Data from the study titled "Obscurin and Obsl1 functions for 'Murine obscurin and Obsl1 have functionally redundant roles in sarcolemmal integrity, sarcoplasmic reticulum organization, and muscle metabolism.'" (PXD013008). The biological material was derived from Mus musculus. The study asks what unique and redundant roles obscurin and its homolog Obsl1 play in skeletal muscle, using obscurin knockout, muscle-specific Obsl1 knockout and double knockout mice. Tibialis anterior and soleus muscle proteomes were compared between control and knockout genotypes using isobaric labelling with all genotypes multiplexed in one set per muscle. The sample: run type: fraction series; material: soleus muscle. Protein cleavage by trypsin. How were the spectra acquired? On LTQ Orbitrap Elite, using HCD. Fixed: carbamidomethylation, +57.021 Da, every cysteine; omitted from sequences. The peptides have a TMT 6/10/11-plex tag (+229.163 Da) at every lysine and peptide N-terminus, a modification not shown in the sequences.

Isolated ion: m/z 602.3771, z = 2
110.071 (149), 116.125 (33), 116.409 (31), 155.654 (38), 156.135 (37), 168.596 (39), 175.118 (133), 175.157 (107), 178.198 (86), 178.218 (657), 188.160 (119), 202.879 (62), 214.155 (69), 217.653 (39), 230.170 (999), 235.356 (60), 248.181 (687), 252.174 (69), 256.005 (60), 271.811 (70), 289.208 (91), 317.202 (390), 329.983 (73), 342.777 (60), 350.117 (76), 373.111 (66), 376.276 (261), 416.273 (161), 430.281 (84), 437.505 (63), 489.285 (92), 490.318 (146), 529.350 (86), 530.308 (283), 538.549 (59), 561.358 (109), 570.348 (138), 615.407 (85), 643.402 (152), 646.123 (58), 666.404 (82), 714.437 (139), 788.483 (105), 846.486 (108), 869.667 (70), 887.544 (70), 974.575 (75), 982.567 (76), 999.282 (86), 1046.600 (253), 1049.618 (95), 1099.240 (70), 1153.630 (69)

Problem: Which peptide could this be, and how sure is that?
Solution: SVNLANK
Reliability: 99%

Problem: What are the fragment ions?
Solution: 230.170 (intact tag) | 289.208 (a1) | 317.202 (b1) | 376.276 (y1) | 416.273 (b2) | 490.318 (y2) | 530.308 (b3) | 561.358 (y3) | 615.407 (a4) | 643.402 (b4) | 714.437 (b5) | 788.483 (y5) | 887.544 (y6)

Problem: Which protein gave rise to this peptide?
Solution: Four and a half LIM domains protein 1 (Fhl1, P97447), residues 256 to 262; number of other genes with the same peptide: 1.

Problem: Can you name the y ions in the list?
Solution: y1, y2, y3, y5 and y6.

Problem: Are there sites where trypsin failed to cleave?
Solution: None were missed.

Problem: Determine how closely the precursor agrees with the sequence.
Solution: That is an error of +0.6 ppm, since the calculated m/z is 602.3767.